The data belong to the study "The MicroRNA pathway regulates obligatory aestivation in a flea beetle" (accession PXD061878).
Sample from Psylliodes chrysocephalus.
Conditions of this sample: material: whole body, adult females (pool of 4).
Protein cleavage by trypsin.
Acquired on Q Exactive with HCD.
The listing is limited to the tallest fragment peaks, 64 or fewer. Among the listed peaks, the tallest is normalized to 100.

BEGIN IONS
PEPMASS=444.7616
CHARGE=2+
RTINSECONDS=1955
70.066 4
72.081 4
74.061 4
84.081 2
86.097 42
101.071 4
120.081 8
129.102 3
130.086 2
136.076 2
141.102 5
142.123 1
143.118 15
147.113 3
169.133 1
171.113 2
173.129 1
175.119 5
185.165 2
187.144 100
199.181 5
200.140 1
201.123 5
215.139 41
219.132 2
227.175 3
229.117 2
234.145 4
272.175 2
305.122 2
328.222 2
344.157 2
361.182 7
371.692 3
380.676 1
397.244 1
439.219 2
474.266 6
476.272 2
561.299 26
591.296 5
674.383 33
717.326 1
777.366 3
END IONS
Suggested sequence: TIIEKER (prob. 0.45)
Fragment assignments:
- 175.12: y1
- 561.30: y4
- 674.38: y5
- 215.14: b2
- 328.22: b3
- 74.06: a1
- 187.14: a2
- 199.18: II-CO internal
- 227.18: II internal
- 84.08: immonium K-NH3
- 86.10: immonium L/I